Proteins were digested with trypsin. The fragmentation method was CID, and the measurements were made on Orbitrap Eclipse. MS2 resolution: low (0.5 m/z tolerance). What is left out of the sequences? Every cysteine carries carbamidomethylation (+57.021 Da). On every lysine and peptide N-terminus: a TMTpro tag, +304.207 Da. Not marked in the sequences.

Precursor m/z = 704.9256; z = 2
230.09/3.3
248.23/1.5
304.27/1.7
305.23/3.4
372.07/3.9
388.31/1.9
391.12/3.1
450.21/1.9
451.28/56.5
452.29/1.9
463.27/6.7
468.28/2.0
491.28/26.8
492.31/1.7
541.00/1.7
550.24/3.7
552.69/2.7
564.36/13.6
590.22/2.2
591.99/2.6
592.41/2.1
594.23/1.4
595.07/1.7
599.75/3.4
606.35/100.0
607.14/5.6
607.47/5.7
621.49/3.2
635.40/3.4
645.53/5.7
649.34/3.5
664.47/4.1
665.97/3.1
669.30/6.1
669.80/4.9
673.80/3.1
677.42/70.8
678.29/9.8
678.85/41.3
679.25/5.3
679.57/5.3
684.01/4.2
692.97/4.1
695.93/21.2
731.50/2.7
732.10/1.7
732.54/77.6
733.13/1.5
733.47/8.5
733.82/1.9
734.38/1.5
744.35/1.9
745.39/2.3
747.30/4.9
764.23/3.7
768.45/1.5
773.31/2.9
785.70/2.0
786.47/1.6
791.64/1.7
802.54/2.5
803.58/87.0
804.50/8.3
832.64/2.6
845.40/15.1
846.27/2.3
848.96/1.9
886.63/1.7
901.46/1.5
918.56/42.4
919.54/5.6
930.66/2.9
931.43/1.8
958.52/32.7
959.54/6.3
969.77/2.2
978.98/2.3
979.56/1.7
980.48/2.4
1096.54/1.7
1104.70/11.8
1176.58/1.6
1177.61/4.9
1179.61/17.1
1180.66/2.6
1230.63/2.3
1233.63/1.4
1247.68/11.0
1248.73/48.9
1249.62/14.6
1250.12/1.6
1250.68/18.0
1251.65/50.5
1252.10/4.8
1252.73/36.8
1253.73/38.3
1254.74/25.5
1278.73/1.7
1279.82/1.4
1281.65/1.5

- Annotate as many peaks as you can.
  451.28 (y1) | 452.29 (y1 isotope) | 463.27 (a1) | 491.28 (b1) | 492.31 (b1 isotope) | 564.36 (y2) | 606.35 (b2) | 635.40 (y3) | 649.34 (a3) | 677.42 (b3) | 678.29 (b3 isotope) | 695.93 (p-H2O++) | 732.54 (y4) | 803.58 (y5) | 804.50 (y5 isotope) | 845.40 (b5) | 846.27 (b5 isotope) | 918.56 (y6) | 919.54 (y6 isotope) | 958.52 (b6) | 959.54 (b6 isotope)

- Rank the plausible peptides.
  WDAPAIK (99%)

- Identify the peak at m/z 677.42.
  The ion at m/z 677.42 is b3, corresponding to the first 3 residues (WDA), charge 1+.

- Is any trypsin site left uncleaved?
  No missed cleavages.

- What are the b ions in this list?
  b1, b2, b3, b5 and b6.